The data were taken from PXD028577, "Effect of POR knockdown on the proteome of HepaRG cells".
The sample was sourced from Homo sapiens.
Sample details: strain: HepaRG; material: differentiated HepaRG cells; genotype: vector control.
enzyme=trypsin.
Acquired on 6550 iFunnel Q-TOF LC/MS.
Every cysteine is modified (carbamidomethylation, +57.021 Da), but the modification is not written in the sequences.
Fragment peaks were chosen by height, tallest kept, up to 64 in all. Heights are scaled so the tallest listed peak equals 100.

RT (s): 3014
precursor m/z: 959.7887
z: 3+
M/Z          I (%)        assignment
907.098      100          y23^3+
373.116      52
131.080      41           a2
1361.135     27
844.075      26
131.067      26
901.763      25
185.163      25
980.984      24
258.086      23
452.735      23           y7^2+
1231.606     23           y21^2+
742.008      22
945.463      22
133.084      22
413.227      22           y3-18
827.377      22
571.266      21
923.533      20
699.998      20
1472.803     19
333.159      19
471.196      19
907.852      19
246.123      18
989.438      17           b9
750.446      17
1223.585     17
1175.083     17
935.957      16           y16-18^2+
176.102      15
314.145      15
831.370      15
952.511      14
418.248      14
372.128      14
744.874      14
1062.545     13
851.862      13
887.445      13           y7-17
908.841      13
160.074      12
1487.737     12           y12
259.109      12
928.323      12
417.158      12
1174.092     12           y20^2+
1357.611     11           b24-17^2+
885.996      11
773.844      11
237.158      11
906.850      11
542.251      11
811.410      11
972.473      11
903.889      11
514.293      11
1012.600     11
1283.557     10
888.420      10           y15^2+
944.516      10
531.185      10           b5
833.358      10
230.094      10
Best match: ASPCDPTFILGCAPCNVICSIIFHK, 0.90
Modified residues: only the fixed ones; Precursor mass error: -1.4 ppm; Backbone bonds with an ion: 7 of 24; Species: Homo sapiens; Measured neutral mass: 2876.344 Da; Stretches of unproven order: A1-S2, P3-C4, P6-I9, G11-A13, P14-I18, C19-K25